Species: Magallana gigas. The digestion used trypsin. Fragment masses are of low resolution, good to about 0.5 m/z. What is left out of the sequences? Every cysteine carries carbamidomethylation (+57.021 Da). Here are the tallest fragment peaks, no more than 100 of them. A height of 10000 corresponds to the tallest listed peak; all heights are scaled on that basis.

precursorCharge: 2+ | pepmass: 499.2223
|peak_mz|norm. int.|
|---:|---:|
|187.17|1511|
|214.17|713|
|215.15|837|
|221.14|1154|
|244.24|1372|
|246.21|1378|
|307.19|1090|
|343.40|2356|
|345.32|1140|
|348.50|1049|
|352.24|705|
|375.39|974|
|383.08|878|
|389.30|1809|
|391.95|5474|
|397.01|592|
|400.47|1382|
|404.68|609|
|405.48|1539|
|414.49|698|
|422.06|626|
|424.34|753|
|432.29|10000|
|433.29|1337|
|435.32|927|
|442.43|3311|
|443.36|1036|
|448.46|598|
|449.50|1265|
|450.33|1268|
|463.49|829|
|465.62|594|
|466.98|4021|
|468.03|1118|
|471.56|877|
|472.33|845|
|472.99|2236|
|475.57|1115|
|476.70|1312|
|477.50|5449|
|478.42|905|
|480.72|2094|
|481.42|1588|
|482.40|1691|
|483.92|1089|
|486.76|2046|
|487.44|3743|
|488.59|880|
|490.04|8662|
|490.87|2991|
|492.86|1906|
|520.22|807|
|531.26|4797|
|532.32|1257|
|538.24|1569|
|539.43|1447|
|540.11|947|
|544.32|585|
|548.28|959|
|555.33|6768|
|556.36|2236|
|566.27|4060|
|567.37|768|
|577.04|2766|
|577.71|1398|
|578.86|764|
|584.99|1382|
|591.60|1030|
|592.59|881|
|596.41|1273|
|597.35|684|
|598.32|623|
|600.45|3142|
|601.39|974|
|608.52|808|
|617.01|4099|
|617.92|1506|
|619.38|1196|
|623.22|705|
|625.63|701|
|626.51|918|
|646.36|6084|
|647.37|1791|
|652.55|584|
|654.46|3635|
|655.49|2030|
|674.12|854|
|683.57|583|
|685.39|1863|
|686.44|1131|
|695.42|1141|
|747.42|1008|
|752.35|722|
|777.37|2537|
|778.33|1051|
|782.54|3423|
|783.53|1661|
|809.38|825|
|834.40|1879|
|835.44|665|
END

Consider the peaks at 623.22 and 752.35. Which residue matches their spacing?
That is a gap of 129.13, so it matches glutamate (E) (residue mass 129.04).

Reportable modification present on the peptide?
Modifications to report: none.

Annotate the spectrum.
246.21 (y2), 432.29 (y4), 531.26 (y5), 646.36 (y6), 777.37 (y7), 834.40 (y8), 221.14 (b2), 352.24 (b3), 566.27 (b5), 623.22 (b6), 752.35 (b7), 548.28 (b5-H2O), 490.04 (parent-H2O++), 433.29 (y4 iso1), 532.32 (y5 iso1), 567.37 (b5 iso1), 647.37 (y6 iso1), 778.33 (y7 iso1), 835.44 (y8 iso1)

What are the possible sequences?
YGMDVGEAR
ID confidence: 0.99
Could also be: nothing close

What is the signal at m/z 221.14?
m/z: 221.14 | Ion: b2 | Description: the first 2 residues (YG), charge 1+

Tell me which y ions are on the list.
y2, y4, y5, y6, y7 and y8.

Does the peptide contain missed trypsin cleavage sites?
No site was missed.